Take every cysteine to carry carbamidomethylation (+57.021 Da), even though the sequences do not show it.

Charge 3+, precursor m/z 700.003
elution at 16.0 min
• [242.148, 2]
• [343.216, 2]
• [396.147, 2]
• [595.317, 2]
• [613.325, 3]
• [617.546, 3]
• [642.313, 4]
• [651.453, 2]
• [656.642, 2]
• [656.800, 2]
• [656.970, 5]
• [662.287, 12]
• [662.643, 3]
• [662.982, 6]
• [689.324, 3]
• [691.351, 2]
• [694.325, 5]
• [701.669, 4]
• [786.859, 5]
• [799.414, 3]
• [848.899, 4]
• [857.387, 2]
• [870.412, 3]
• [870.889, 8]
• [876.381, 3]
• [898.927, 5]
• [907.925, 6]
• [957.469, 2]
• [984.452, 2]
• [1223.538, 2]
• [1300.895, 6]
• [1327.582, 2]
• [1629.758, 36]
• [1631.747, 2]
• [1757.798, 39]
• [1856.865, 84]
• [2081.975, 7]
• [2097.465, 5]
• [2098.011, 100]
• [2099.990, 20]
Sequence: IQVQGSSANVTHTINEDER
Match confidence: strong, 90%
Modified residues: none; Calculated monoisotopic mass: 2097.0087 Da; Matched intensity: 73%; Bond coverage: 6 of 18; Source protein: Fimbrin (PDIGIT_LOCUS8514, A0A9W4XKY7)
Annotated peaks: 242.148 [b2+], 595.317 [b6-H2O+], 613.325 [b6+], 662.287 [y5+], 694.325 [prec-NH3+++], 786.859 [y14++], 870.412 [y16-H2O++], 870.889 [y16-NH3++], 984.452 [y18-NH3++], 1629.758 [y15+], 1757.798 [y16+], 1856.865 [y17+], 2098.011 [prec+]

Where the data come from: Species of origin: Periconia digitata. The peptides come from proteins digested with trypsin. Mass spectrometer: timsTOF Pro.